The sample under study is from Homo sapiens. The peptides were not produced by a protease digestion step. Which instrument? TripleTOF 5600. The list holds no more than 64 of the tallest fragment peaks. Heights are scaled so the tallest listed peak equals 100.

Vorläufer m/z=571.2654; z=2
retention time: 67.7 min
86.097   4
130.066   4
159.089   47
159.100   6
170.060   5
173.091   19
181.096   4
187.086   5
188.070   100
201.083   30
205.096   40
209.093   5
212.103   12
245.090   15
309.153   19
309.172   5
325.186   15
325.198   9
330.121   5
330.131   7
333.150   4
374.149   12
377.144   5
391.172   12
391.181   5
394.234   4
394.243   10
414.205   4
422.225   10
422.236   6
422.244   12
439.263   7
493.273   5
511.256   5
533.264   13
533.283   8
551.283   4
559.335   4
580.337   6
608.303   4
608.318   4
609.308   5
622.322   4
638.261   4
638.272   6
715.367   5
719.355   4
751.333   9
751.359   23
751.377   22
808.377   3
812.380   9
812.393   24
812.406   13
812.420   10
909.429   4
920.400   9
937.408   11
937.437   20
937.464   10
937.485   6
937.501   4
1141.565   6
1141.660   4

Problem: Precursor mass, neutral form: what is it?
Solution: First m/z − 1.00728, then × 2: 1140.516 Da.

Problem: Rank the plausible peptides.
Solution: AEEPPNLWW
Confidence in the match: firm

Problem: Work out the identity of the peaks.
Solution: 86.10 (immonium L/I), 159.09 (immonium W), 173.09 (a2), 187.09 (y1-H2O), 201.08 (b2), 205.10 (y1), 309.15 (internal PPN), 325.19 (internal PNL), 330.13 (b3), 391.17 (y2), 414.21 (internal NLW), 422.24 (internal PPNL), 511.26 (internal PNLW), 608.32 (internal PPNLW), 638.27 (b6), 715.37 (y5), 751.36 (b7), 812.41 (y6), 920.40 (b8-NH3), 937.44 (b8)